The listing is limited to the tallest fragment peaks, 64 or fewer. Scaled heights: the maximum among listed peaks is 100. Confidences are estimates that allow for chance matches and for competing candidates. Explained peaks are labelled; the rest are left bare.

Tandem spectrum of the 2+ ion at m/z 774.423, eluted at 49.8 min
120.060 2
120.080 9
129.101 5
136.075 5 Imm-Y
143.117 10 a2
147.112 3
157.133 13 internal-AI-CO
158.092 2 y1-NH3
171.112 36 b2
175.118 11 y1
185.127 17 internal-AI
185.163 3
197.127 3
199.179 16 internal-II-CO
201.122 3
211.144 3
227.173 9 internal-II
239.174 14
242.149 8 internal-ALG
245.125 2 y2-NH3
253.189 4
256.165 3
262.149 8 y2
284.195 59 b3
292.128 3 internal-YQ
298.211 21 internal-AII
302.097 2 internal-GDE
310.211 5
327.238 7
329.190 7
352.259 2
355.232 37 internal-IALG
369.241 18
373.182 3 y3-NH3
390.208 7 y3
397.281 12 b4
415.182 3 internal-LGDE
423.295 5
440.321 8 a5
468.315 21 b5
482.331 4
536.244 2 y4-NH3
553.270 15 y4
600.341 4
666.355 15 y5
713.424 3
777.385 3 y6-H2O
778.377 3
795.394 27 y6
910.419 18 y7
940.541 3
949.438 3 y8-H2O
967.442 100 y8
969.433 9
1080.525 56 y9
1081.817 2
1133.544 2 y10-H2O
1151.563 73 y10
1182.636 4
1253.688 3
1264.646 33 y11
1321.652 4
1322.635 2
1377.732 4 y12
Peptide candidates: {"VAIIALGDELYQSR": "99%"}
Mods: none
Monoisotopic mass: 1546.8355 Da
Bonds covered: 12 of 13
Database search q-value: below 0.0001
Order taken from the database: V1-A2

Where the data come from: Proteins were proteolysed with trypsin. Note that the data were acquired on Orbitrap Exploris 480 with HCD fragmentation.